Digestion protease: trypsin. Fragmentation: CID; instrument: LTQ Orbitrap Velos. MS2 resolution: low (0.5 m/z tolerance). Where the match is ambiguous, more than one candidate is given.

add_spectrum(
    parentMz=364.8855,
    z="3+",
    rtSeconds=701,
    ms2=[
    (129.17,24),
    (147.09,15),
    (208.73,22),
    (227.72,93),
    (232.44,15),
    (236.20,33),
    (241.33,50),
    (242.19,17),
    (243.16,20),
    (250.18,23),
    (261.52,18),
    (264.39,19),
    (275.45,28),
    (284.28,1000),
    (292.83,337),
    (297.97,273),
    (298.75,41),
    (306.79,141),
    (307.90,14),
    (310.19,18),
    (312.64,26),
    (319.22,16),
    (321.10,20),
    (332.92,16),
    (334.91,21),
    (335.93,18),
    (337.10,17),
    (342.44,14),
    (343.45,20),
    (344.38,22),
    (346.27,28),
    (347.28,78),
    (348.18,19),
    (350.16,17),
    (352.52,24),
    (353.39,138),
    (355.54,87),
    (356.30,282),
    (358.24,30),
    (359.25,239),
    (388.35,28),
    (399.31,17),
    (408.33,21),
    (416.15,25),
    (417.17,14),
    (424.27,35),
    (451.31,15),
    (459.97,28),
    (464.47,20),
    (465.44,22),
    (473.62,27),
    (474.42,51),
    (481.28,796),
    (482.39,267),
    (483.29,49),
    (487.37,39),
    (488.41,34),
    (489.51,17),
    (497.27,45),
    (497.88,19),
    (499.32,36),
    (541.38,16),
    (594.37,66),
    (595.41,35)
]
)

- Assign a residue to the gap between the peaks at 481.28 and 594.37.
  The residue mass of leucine or isoleucine (L/I) is 113.08, which matches the gap of 113.09.

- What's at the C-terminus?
  K = lysine.

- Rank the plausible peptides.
  1. KKEIIGNYK [near certain]

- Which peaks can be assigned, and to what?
  424.27	y3
481.28	y4
594.37	y5
499.32	b4
306.79	b5++
358.24	a3
297.97	y5++ or b5-H2O++
359.25	p-H2O+++
482.39	y4 isotope

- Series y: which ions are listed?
  y3, y4 and y5.